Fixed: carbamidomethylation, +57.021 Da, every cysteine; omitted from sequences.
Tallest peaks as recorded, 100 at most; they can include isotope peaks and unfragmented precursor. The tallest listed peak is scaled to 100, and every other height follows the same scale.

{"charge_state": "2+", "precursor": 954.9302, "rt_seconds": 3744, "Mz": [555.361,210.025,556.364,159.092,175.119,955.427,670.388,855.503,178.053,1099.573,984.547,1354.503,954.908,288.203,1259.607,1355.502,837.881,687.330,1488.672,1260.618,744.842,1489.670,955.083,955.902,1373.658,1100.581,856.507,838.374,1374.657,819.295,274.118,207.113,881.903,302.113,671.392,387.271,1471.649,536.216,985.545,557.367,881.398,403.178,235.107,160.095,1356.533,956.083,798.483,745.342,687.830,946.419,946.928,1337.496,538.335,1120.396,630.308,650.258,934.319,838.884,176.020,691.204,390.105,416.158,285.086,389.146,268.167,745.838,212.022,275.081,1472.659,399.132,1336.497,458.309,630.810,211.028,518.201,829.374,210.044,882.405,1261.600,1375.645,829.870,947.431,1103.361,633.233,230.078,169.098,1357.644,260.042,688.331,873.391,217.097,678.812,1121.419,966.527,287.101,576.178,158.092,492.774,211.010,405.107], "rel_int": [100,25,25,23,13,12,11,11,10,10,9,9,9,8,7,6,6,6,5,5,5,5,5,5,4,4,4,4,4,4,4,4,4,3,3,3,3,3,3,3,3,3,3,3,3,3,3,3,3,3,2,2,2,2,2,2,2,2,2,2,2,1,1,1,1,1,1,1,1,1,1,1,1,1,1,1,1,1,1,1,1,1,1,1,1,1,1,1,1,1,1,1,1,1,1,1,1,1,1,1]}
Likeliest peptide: FSWDNCDEGKDPAVIR, 0.99
Modified residues: only the fixed ones | Elemental formula: C82H121N23O28S | Calculated monoisotopic mass: 1907.8472 Da | Matched intensity: 77% | Protein: Ganglioside GM2 activator (GM2A, P17900) | Organism: Homo sapiens | Specificity: one end was not made by the enzyme | Residues the ladder does not order: none
Peak identities:
- 555.361: y5
- 556.364: y5 isotope
- 159.092: W immonium
- 175.119: y1
- 670.388: y6
- 855.503: y8
- 1099.573: y10
- 984.547: y9
- 1354.503: b11
- 288.203: y2
- 1259.607: y11
- 1355.502: b11 isotope
- 837.881: y14++
- 687.330: y12++
- 1488.672: y13
- 1260.618: y11 isotope
- 744.842: y13++
- 1489.670: y13 isotope
- 1373.658: y12
- 1100.581: y10 isotope
- 856.507: y8 isotope
- 1374.657: y12 isotope
- 274.118: internal SW
- 207.113: a2
- 881.903: y15++ isotope
- 302.113: internal WD
- 671.392: y6 isotope
- 387.271: y3
- 1471.649: y13-NH3
- 536.216: b4
- 985.545: y9 isotope
- 557.367: y5 2nd isotope
- 881.398: y15++
- 403.178: b3-H2O
- 235.107: b2
- 160.095: W immonium isotope
- 798.483: y7
- 745.342: y13++ isotope
- 687.830: y12++ isotope
- 946.419: p-NH3++
- 946.928: p-NH3++ isotope
- 538.335: y5-NH3
- 630.308: y11++
- 650.258: b5
- 416.158: internal WDN
- 389.146: internal SWD
- 268.167: internal PAV
- 745.838: y13++ 2nd isotope
- 275.081: internal NC
- 1472.659: y13-NH3 isotope
- 1336.497: b11-H2O
- 458.309: y4
- 630.810: y11++ isotope
- 518.201: b4-H2O
- 829.374: y14-NH3++
- 882.405: y15++ 2nd isotope
- 829.870: y14-NH3++ isotope
- 947.431: p-NH3++ 2nd isotope
- 633.233: b5-NH3
- 230.078: internal DN
- 169.098: internal PA
- 688.331: y12++ 2nd isotope
- 217.097: b2-H2O
- 678.812: y12-NH3++
- 158.092: y1-NH3
- 492.774: y9++
- 405.107: internal CDE

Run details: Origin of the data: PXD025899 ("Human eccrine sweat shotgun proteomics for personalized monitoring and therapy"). The sample analysed here came from Homo sapiens. Sample conditions: run type: pooled QC. Protease for the digest: trypsin. Spectra from Q Exactive Plus, fragmentation method HCD.